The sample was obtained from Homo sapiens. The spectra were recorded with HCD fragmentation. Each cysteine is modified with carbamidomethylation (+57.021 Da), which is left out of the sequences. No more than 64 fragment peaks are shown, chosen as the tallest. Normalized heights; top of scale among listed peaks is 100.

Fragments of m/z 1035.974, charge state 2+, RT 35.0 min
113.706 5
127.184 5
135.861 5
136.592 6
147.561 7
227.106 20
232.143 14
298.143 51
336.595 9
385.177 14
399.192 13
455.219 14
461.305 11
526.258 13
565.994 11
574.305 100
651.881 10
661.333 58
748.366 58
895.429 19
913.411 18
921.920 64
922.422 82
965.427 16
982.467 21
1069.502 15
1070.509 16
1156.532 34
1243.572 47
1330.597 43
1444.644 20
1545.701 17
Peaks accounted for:
574.31 y6
922.42 y19++ iso1
921.92 y19++
661.33 y7
748.37 y8
298.14 internal PEA
1243.57 y13
1330.60 y14
1156.53 y12
982.47 y10
1444.64 y15
227.11 internal PE
895.43 y9
913.41 y19-NH3++
1545.70 y16
965.43 y20++
1070.51 y11 iso1
1069.50 y11
385.18 internal SPEA
232.14 y2
455.22 b4
526.26 b5
399.19 internal PEAT
Top candidate: (ac)-VSPEATNSSSSSFSSPSSAGR - secure, 99%
Molecular formula: C83H131N25O37; Monoisotopic mass: 2069.9138 Da; From protein: Fibroblast growth factor 10 (FGF10, O15520); Protein positions: 45-65; Species: Homo sapiens